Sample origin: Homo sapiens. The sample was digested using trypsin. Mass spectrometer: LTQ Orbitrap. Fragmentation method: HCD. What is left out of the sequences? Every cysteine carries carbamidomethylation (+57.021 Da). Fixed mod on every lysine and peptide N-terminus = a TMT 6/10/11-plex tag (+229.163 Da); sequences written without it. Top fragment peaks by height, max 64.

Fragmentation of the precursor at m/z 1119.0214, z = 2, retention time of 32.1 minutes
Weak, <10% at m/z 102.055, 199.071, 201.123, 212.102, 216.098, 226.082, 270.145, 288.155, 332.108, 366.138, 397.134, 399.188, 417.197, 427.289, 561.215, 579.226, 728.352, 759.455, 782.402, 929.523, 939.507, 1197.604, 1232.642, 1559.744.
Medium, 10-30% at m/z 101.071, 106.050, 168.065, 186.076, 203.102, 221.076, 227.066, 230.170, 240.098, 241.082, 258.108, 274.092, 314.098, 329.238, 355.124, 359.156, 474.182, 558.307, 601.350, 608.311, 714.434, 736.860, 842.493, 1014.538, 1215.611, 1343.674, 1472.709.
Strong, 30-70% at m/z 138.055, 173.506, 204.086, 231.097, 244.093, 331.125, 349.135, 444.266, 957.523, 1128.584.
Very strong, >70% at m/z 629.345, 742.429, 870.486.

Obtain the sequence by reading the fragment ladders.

The precursor ion at m/z 1119.0214 carries charge 2+, so its neutral mass is 2236.028 Da.

Here is the y series, read from the C-terminus and starting from water plus a proton (19.018):
y1 106.050: +87.032 = S
y2 221.076: +115.026 = D
y3 349.135: +128.059 = Q
y5 579.226: +230.091 = a gap that could be E + T, or M + V
Subtract the last y ion from the whole peptide (MH+): 1657.81 = unidentified residues

The b-ion series, read from the N-terminus, with a start of 1.007 (one proton):
b1 329.238: +328.231 = V with the terminal +229.16
b2 444.266: +115.028 = D
b3 558.307: +114.041 = N
b4 629.345: +71.038 = A
b5 742.429: +113.084 = L/I
b6 870.486: +128.057 = Q
b7 957.523: +87.037 = S
b8 1014.538: +57.015 = G
b9 1128.584: +114.046 = N
b10 1215.611: +87.027 = S
b11 1343.674: +128.063 = Q
b12 1472.709: +129.035 = E
b13 1559.744: +87.035 = S

Between the cleavages of b 1559.744 and y 579.226, by the precursor mass: 99.07 = V

These singly charged ions give only part of the sequence: VDNALQSGNSQESV{230.091}QDS. Each L may be isoleucine.

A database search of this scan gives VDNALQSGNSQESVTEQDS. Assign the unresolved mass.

- TE: calculated 230.090, observed 230.091
The whole peptide comes to 2236.029 Da, against 2236.028 measured.

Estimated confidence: 99%
Annotation: 101.07 immonium Q, 102.06 immonium E, 106.05 y1, 201.12 int VT, 203.10 int TE-CO, 216.10 int QS, 221.08 y2, 230.17 cleaved tag, 231.10 int TE, 240.10 int QE-H2O, 244.09 int QD, 258.11 int QE, 270.15 int SVT-H2O, 288.16 int SVT, 329.24 b1, 331.13 y3-H2O, 332.11 y3-NH3, 349.14 y3, 359.16 int TEQ, 417.20 int ESVT, 444.27 b2, 474.18 int TEQD, 558.31 b3, 561.22 y5-H2O, 579.23 y5, 601.35 a4, 629.35 b4, 714.43 a5, 742.43 b5, 842.49 a6, 870.49 b6, 929.52 a7, 939.51 b7-H2O, 957.52 b7, 1014.54 b8, 1128.58 b9, 1197.60 b10-H2O, 1215.61 b10, 1343.67 b11, 1472.71 b12, 1559.74 b13